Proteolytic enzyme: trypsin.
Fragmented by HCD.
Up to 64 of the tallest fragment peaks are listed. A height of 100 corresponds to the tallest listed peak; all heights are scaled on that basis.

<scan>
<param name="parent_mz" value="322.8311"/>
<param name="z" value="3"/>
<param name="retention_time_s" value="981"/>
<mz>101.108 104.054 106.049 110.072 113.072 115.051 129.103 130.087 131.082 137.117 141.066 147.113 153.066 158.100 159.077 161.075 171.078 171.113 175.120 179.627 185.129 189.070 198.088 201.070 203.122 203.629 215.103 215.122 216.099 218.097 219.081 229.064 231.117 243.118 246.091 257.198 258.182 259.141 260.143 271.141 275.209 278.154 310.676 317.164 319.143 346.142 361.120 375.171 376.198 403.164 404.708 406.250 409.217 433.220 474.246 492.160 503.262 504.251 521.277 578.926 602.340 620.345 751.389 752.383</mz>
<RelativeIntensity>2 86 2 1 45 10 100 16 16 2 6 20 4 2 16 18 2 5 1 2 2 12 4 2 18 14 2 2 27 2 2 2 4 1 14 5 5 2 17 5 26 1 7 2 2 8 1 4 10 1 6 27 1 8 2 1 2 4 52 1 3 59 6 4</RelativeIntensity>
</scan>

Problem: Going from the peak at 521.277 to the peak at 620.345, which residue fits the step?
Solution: gap=99.068; residue=valine (V); residue mass=99.068

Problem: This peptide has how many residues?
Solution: Number of residues: 9.

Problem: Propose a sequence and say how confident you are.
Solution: TGGMVDMKK
Assignment confidence: almost certain

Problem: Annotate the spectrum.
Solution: 101.108 [imm. K], 104.054 [imm. M], 115.051 [internal GG], 129.103 [y(1)-H2O], 130.087 [y(1)-NH3], 131.082 [a(2)], 141.066 [b(2)-H2O], 147.113 [y(1)], 159.077 [b(2)], 161.075 [internal GM-CO], 189.070 [internal GM], 198.088 [b(3)-H2O], 203.122 [internal MV-CO], 203.629 [y(3)^2+], 215.103 [internal VD], 216.099 [b(3)], 231.117 [internal MV], 246.091 [internal GGM], 257.198 [y(2)-H2O], 258.182 [y(2)-NH3], 260.143 [internal MK], 275.209 [y(2)], 310.676 [y(5)^2+], 346.142 [internal MVD], 375.171 [internal DMK], 376.198 [y(6)^2+], 403.164 [internal GMVD], 404.708 [y(7)^2+], 406.250 [y(3)], 433.220 [y(8)^2+], 503.262 [y(4)-H2O], 504.251 [y(4)-NH3], 521.277 [y(4)], 602.340 [y(5)-H2O], 620.345 [y(5)], 751.389 [y(6)]